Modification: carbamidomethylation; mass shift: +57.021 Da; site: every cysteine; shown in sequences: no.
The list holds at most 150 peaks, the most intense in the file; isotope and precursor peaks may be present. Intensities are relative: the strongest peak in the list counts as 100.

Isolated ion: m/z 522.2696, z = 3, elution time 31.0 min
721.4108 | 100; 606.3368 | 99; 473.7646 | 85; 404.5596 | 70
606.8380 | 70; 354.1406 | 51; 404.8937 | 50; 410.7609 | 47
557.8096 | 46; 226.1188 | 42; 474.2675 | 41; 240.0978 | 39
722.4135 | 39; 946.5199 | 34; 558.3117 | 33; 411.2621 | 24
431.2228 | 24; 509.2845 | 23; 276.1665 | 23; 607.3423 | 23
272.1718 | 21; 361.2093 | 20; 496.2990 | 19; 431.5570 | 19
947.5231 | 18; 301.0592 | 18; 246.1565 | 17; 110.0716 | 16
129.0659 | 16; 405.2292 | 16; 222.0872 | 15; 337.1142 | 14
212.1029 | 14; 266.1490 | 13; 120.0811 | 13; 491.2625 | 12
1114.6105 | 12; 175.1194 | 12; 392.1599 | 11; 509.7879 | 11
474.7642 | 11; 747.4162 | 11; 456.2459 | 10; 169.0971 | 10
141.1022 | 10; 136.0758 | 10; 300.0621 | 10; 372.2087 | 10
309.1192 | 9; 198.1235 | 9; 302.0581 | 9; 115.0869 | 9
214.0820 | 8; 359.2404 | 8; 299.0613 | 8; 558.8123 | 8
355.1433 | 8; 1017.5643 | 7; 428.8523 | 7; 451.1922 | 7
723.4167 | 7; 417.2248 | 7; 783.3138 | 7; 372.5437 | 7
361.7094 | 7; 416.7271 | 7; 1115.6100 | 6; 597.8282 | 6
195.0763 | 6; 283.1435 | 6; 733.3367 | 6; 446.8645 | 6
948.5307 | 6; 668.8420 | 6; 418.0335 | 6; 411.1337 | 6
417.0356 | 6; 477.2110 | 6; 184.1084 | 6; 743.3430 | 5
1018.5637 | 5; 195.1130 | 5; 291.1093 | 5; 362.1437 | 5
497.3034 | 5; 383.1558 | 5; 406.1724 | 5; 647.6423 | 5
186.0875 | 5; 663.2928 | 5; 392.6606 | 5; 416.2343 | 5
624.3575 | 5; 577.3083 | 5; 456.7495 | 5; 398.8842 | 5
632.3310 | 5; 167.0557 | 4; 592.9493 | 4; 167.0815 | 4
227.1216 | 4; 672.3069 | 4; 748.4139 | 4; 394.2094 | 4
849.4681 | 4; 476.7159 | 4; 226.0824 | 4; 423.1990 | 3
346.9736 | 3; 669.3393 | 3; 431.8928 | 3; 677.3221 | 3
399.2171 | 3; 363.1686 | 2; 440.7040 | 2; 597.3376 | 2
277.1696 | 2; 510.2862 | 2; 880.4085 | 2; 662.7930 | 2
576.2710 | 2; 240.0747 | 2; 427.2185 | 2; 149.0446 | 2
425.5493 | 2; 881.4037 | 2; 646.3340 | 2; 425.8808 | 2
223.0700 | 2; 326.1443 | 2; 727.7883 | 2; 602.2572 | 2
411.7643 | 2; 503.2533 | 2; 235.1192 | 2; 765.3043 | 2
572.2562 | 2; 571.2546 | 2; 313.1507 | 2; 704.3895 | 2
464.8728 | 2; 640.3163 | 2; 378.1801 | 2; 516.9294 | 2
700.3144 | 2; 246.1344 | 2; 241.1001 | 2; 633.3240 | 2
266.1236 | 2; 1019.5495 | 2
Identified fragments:
ion	m/z
y1	175.1194
y2	246.1565
y3	359.2404
y4	496.2990
y5	624.3575
y6	721.4108
y6^2	361.2093
y7	849.4681
y8	946.5199
y8^2	473.7646
y9	1017.5643
y9^2	509.2845
y10	1114.6105
y10^2	557.8096
y11^2	606.3368
y11^3	404.5596
b2	240.0978
b3	354.1406
b4	451.1922
y6-17	704.3895
y7-17^2	416.7271
y11-17^2	597.8282
b2-18	222.0872
b2-17	223.0700
b3-17	337.1142
b6-17	602.2572
a2	212.1029
a3	326.1443
a4	423.1990
int PA-28	141.1022
int PA	169.0971
int PP	195.1130
int PQ-28	198.1235
int PQ	226.1188
int QH	266.1236
int PPA	266.1490
int PAPQ	394.2094
int PPAPQ	491.2625
imm(H)	110.0716
int PQ+i	227.1216
b2+i	241.1001
b3+i	355.1433
y6^2+i	361.7094
y11^3+i	404.8937
y11^3+2i	405.2292
y7-17^2+i	417.2248
y8^2+i	474.2675
y4+i	497.3034
y9^2+i	509.7879
y9^2+2i	510.2862
y10^2+i	558.3117
y10^2+2i	558.8123
y11^2+i	606.8380
y11^2+2i	607.3423
y6+i	722.4135
y6+2i	723.4167
y8+i	947.5231
y8+2i	948.5307
y9+i	1018.5637
y10+i	1115.6100
Proposed peptide: [-17.0265]-QQNPPAPQPQHLAR (confident)
Molecular formula: C68H105N23O20
Monoisotopic mass: 1563.7906 Da
Share of listed intensity explained: 68%
Cleavages seen: 12 of 13
From protein: Cleavage stimulation factor subunit 2 tau variant (CSTF2T, Q9H0L4)
Species: Homo sapiens
Precursor neutral mass: 1563.787 Da
Order taken from the database: Q1-Q2

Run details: Source organism: Homo sapiens. The spectra were recorded with HCD fragmentation.